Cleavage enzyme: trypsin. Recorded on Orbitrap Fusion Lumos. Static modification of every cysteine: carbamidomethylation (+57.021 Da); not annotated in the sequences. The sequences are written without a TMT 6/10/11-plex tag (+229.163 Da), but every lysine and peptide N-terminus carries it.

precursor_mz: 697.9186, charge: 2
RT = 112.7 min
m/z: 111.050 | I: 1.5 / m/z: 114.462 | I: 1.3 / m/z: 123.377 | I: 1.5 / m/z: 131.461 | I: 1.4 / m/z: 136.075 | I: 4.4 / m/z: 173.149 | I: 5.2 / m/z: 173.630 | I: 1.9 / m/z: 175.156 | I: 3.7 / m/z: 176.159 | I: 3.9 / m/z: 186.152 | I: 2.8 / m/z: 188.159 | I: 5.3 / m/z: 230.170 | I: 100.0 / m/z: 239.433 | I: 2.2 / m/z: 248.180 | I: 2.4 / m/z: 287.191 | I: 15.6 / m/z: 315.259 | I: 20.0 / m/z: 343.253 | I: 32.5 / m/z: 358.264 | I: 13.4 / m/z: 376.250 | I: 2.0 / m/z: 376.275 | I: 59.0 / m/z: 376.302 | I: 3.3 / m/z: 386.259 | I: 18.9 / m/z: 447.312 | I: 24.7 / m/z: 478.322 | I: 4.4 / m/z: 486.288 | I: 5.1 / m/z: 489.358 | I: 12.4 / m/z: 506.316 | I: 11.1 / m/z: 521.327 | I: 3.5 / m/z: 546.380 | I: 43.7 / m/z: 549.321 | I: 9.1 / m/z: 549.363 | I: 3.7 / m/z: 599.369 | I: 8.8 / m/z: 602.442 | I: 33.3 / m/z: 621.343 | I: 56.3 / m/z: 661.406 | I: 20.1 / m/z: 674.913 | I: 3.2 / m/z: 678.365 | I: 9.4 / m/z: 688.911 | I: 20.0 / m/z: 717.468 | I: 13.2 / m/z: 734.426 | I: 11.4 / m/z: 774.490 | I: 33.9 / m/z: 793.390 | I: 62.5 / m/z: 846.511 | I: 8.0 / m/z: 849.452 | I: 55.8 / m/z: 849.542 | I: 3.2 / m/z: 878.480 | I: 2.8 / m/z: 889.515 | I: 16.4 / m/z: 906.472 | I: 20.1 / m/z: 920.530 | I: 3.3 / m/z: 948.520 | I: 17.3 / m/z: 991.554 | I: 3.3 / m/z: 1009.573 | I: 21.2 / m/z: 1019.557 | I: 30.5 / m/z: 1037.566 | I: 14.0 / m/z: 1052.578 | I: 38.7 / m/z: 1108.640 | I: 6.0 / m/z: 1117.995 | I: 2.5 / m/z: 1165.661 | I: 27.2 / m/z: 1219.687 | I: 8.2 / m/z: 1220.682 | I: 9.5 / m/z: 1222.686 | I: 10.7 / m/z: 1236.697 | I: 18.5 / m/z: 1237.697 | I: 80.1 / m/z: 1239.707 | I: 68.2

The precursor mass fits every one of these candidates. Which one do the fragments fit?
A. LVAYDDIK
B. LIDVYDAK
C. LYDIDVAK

Answer: C (LYDIDVAK). The number of matched b and y ions is 6 for A, 6 for B and 14 for C.

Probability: 99%
What each peak is: 376.28 y1, 447.31 y2, 546.38 y3, 661.41 y4, 774.49 y5, 889.52 y6, 1052.58 y7, 343.25 b1, 506.32 b2, 621.34 b3, 734.43 b4, 849.45 b5, 948.52 b6, 1019.56 b7, 358.26 y1-H2O, 315.26 a1, 478.32 a2, 920.53 a6, 688.91 prec-H2O++, 136.08 imm. Y, 230.17 intact tag